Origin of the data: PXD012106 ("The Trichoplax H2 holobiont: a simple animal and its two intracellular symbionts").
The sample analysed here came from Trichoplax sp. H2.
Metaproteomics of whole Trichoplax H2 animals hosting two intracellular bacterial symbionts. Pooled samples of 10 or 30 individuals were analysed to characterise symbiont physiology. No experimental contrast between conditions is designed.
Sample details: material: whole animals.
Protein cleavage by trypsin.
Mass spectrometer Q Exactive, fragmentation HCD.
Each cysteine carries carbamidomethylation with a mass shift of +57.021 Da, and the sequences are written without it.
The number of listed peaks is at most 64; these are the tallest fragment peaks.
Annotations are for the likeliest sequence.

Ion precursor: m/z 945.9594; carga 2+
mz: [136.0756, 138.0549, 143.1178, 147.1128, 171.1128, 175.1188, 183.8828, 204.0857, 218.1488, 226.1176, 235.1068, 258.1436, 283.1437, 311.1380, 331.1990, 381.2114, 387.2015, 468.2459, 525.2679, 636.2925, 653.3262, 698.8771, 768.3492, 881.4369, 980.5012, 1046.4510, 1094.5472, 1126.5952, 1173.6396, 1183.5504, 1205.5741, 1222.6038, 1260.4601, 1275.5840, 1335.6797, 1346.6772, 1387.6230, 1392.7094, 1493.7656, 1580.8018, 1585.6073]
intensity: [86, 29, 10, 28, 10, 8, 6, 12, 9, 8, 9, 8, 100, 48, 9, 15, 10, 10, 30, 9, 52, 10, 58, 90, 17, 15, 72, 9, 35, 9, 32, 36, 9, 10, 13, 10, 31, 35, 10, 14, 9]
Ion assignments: 136.0756 (imm(Y)), 143.1178 (int(GL-CO)), 147.1128 (y1), 171.1128 (int(GL)), 218.1488 (y2), 235.1068 (int(FS)), 283.1437 (a2), 311.1380 (b2), 381.2114 (y3), 468.2459 (y4), 525.2679 (y5), 636.2925 (y6-NH3), 653.3262 (y6), 768.3492 (y7), 881.4369 (y8), 980.5012 (y9), 1094.5472 (y10), 1205.5741 (y11-NH3), 1222.6038 (y11), 1335.6797 (y12), 1392.7094 (y13), 1493.7656 (y14), 1580.8018 (y15)
Candidate sequences:
  YFSTGLQNVIDQGSYAK (prob. 0.90)
Modifications: none
Chemical formula: C85H127N21O28
Error: -6.2 ppm
Explained intensity: 77%
Backbone bonds with an ion: 15 of 16
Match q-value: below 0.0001
Neutral mass: 1889.904 Da
Residues whose order the peaks leave open: Y1-F2